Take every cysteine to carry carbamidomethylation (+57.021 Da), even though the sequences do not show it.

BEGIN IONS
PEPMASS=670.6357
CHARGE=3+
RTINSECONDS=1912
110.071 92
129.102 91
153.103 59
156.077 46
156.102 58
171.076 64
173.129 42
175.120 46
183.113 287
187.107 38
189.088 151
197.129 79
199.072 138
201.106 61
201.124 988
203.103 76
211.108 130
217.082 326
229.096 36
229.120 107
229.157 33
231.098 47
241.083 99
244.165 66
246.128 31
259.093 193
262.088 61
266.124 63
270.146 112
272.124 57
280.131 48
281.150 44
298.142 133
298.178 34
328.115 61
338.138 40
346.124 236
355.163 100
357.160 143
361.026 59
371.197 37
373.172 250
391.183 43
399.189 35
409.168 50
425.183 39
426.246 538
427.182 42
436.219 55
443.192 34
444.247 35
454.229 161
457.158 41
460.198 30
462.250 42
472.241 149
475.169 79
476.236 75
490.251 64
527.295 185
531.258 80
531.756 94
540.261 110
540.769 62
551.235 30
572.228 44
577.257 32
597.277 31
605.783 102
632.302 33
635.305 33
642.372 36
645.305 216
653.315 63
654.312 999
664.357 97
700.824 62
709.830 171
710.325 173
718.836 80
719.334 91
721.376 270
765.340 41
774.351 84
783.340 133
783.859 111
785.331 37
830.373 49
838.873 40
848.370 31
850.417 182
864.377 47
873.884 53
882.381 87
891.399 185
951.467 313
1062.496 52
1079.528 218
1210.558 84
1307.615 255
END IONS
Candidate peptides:
* EVSEEEPMQTEGHTPGPR (confidence 99%)
Modified residues: none; Calculated monoisotopic mass: 2008.8796 Da; Mass error: +2.8 ppm; Intensity explained: 69%; Bonds covered: 12 of 17; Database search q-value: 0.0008; Protein: Protein O-GlcNAcase (ogal, A0AC58GU75); Position in protein: 332-349; Protein's organism: Danio rerio
Annotated peaks:
- 175.120: y1
- 426.246: y4
- 527.295: y5
- 664.357: y6
- 721.376: y7
- 850.417: y8
- 951.467: y9
- 476.236: y9^2+
- 1079.528: y10
- 540.261: y10^2+
- 1210.558: y11
- 605.783: y11^2+
- 1307.615: y12
- 654.312: y12^2+
- 718.836: y13^2+
- 891.399: y16^2+
- 229.120: b2
- 1062.496: y10-NH3
- 531.258: y10-H2O^2+
- 531.756: y10-NH3^2+
- 597.277: y11-NH3^2+
- 645.305: y12-H2O^2+
- 709.830: y13-H2O^2+
- 710.325: y13-NH3^2+
- 774.351: y14-H2O^2+
- 838.873: y15-H2O^2+
- 882.381: y16-H2O^2+
- 211.108: b2-H2O
- 298.142: b3-H2O
- 427.182: b4-H2O
- 201.124: a2
- 187.107: internal-VS
- 189.088: internal-SE-CO
- 199.072: internal-SE-H2O
- 203.103: internal-TE-CO
- 217.082: internal-SE
- 231.098: internal-TE
- 241.083: internal-EE-H2O
- 259.093: internal-EE
- 328.115: internal-SEE-H2O
- 346.124: internal-SEE
- 357.160: internal-PMQ
- 475.169: internal-SEEE
- 110.071: immonium H
- 719.334: y13^2+ M+1

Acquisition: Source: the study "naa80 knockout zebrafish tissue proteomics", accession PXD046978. Species: Danio rerio. Zebrafish carrying CRISPR knockout alleles of naa80, the actin N-terminal acetyltransferase, were used to test whether Naa80 acetylates actins in vivo. Skeletal muscle, heart and gut from wild-type, heterozygous and homozygous (two allele) adult fish were analysed by shotgun proteomics to read actin N-terminal acetylation status. Conditions of this sample: material: gut; genotype: wild type. Proteins were proteolysed with trypsin. How were the spectra acquired? On Orbitrap Exploris 480, using HCD.